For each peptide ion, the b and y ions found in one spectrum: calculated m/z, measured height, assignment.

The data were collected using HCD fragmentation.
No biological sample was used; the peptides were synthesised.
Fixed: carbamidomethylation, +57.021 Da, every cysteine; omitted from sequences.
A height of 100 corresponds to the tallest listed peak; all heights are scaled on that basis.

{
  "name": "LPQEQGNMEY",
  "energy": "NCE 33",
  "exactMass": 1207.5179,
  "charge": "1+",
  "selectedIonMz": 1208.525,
  "mz": [211.144, 339.203, 442.164, 468.245, 596.304, 653.325, 741.287, 767.368, 898.409, 1027.451, 1095.441],
  "intensity": [37, 51, 9, 100, 71, 25, 15, 61, 31, 26, 50],
  "assignment": ["b2", "b3", "y3", "b4", "b5", "b6", "y6", "b7", "b8", "b9", "y9"]
}

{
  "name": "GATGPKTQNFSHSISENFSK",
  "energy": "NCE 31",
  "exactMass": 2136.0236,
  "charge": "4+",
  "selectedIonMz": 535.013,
  "mz": [129.066, 147.113, 230.114, 234.145, 287.135, 356.169, 381.213, 456.227, 476.241, 495.256, 505.251, 524.757, 568.273, 585.288, 617.639, 624.299, 636.646, 641.807, 657.315, 664.313, 670.329, 698.828, 711.331, 762.857, 813.381, 824.415, 877.429, 911.447, 1048.506, 1135.538],
  "intensity": [25, 16, 11, 15, 2, 1, 6, 2, 2, 11, 3, 16, 12, 6, 39, 8, 65, 14, 2, 19, 100, 17, 30, 3, 12, 11, 3, 17, 4, 3],
  "assignment": ["b2", "y1", "b3", "y2", "b4", "y6++", "y3", "y8++", "b14+++", "y4", "b15+++", "y9++", "y10++", "y15+++", "y16+++", "y5", "y17+++", "y11++", "b13++", "b19+++", "y18+++", "y12++", "y6", "y13++", "y14++", "y7", "y15++", "y8", "y9", "y10"]
}

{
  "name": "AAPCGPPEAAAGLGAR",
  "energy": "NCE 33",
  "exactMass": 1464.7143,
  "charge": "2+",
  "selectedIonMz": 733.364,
  "mz": [175.119, 240.134, 303.178, 456.749, 457.186, 473.283, 505.275, 544.320, 613.801, 615.357, 662.327, 686.394, 815.437, 912.490, 1009.543, 1066.564, 1226.595, 1323.647],
  "intensity": [12, 9, 6, 13, 9, 12, 72, 9, 8, 17, 86, 15, 9, 48, 52, 100, 23, 7],
  "assignment": ["y1", "b3", "y3", "y10++", "b5", "y5", "y11++", "y6", "y13++", "y7", "y14++", "y8", "y9", "y10", "y11", "y12", "y13", "y14"]
}

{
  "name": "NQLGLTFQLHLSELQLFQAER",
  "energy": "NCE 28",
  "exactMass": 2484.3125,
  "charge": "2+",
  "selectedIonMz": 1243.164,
  "mz": [175.119, 243.109, 356.193, 375.199, 413.214, 503.257, 526.298, 627.346, 650.326, 763.410, 891.468, 980.518, 1004.552, 1015.557, 1065.571, 1122.113, 1133.595, 1152.616, 1220.627, 1333.711, 1470.770, 1481.775],
  "intensity": [40, 44, 13, 13, 19, 42, 13, 11, 42, 35, 20, 59, 33, 13, 52, 34, 30, 41, 100, 40, 71, 16],
  "assignment": ["y1", "b2", "b3", "y3", "b4", "y4", "b5", "b6", "y5", "y6", "y7", "y16++", "y8", "b9", "y18++", "y19++", "y9", "b10", "y10", "y11", "y12", "b13"]
}

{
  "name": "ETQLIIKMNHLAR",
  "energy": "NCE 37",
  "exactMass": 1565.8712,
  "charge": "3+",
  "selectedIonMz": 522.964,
  "mz": [175.119, 231.098, 246.156, 248.653, 359.240, 371.195, 435.242, 479.276, 491.784, 496.299, 548.326, 604.868, 610.342, 661.368, 719.422, 741.382, 869.477, 982.561, 1095.646],
  "intensity": [56, 2, 14, 6, 22, 8, 63, 5, 40, 49, 17, 12, 41, 2, 5, 100, 70, 31, 8],
  "assignment": ["y1", "b2", "y2", "y4++", "y3", "y6++", "y7++", "b8++", "y8++", "y4", "y9++", "y10++", "y5", "b11++", "y12++", "y6", "y7", "y8", "y9"]
}

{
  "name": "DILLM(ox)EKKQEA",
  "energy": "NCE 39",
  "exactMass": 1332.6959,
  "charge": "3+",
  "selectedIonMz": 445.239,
  "mz": [219.098, 229.118, 347.156, 440.216, 475.251, 496.758, 553.300, 603.346, 732.389, 879.424],
  "intensity": [9, 100, 22, 95, 88, 93, 39, 81, 68, 59],
  "assignment": ["y2", "b2", "y3", "y7++", "y4", "y8++", "y9++", "y5", "y6", "y7"]
}

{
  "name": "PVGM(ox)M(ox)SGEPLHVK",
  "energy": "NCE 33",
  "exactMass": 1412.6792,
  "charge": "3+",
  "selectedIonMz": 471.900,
  "mz": [147.113, 192.124, 197.128, 246.181, 254.150, 297.192, 383.240, 401.185, 496.324, 507.258, 548.221, 580.776, 584.760, 593.377, 609.286, 635.253, 658.820, 692.274, 722.420, 779.441, 821.317, 866.473, 1013.508, 1031.454],
  "intensity": [18, 2, 12, 12, 8, 58, 31, 32, 12, 4, 10, 2, 2, 100, 4, 4, 2, 11, 5, 13, 6, 7, 2, 1],
  "assignment": ["y1", "y3++", "b2", "y2", "b3", "y5++", "y3", "b4", "y4", "y9++", "b5", "y10++", "b11++", "y5", "y11++", "b6", "y12++", "b7", "y6", "y7", "b8", "y8", "y9", "b10"]
}

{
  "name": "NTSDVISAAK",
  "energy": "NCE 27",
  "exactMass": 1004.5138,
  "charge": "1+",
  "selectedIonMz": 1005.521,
  "mz": [147.113, 289.187, 376.219, 418.157, 489.303, 517.225, 588.372, 630.309, 703.398, 717.341, 788.378, 790.430, 859.416, 891.478],
  "intensity": [4, 11, 100, 33, 61, 67, 40, 34, 9, 21, 29, 16, 35, 8],
  "assignment": ["y1", "y3", "y4", "b4", "y5", "b5", "y6", "b6", "y7", "b7", "b8", "y8", "b9", "y9"]
}

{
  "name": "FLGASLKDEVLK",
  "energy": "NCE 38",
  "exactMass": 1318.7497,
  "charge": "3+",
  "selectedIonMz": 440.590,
  "mz": [147.113, 260.197, 261.160, 318.181, 359.265, 366.219, 422.761, 466.277, 488.308, 501.795, 530.306, 586.848, 603.335, 731.430, 844.514, 931.546, 1002.583, 1059.604],
  "intensity": [100, 51, 11, 4, 17, 9, 11, 19, 20, 7, 31, 4, 48, 66, 19, 21, 4, 10],
  "assignment": ["y1", "y2", "b2", "b3", "y3", "y6++", "y7++", "y8++", "y4", "y9++", "y10++", "y11++", "y5", "y6", "y7", "y8", "y9", "y10"]
}

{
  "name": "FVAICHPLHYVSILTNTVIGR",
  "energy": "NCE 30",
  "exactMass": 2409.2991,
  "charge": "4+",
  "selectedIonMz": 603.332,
  "mz": [175.119, 232.140, 247.144, 318.181, 345.224, 444.293, 538.279, 545.341, 619.811, 659.383, 669.345, 712.861, 769.403, 825.945],
  "intensity": [27, 22, 40, 23, 100, 72, 8, 43, 20, 51, 25, 53, 20, 9],
  "assignment": ["y1", "y2", "b2", "b3", "y3", "y4", "b9++", "y5", "b10++", "y6", "b11++", "b12++", "b13++", "b14++"]
}

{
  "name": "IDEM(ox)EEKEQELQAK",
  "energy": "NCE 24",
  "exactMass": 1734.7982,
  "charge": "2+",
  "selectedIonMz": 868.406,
  "mz": [218.150, 346.208, 459.293, 634.239, 689.830, 754.351, 811.864, 973.531, 1148.478, 1277.520, 1390.604],
  "intensity": [27, 26, 21, 13, 32, 100, 20, 18, 13, 11, 23],
  "assignment": ["y2", "y3", "y4", "b5", "y11++", "y12++", "y13++", "y8", "b9", "b10", "b11"]
}

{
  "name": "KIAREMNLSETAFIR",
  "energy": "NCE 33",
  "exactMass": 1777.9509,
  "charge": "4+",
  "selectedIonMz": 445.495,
  "mz": [175.119, 218.139, 235.166, 242.186, 253.658, 288.203, 299.687, 304.182, 348.527, 365.207, 412.219, 422.229, 435.271, 469.325, 478.771, 506.309, 522.287, 586.808, 598.367, 607.356, 637.332, 729.408, 736.399, 769.393, 823.431, 843.451, 956.535, 1043.567, 1172.609],
  "intensity": [44, 9, 1, 3, 2, 45, 1, 2, 1, 2, 1, 33, 100, 1, 24, 46, 17, 9, 1, 24, 3, 2, 6, 1, 1, 7, 3, 1, 1],
  "assignment": ["y1", "y3++", "b4++", "b2", "y4++", "y2", "b5++", "y5++", "b9+++", "b6++", "y7++", "b7++", "y3", "b4", "b8++", "y4", "b9++", "b10++", "b5", "y5", "b11++", "b6", "y6", "y13++", "y7", "b7", "b8", "b9", "b10"]
}

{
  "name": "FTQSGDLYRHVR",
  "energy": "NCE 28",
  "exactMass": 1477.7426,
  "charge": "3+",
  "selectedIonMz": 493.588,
  "mz": [175.119, 249.123, 274.187, 365.709, 377.182, 411.246, 422.251, 464.214, 479.764, 508.275, 551.791, 615.821, 666.344, 843.495],
  "intensity": [3, 12, 1, 1, 1, 1, 10, 1, 1, 10, 49, 100, 52, 1],
  "assignment": ["y1", "b2", "y2", "y5++", "b3", "y3", "y6++", "b4", "y7++", "y8++", "y9++", "y10++", "y11++", "y6"]
}

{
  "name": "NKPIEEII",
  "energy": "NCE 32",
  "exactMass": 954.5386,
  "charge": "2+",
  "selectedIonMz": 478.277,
  "mz": [132.102, 243.145, 245.186, 356.187, 453.282, 582.325, 711.367, 824.451],
  "intensity": [93, 11, 17, 4, 12, 43, 100, 19],
  "assignment": ["y1", "b2", "y2", "b6++", "b4", "b5", "b6", "b7"]
}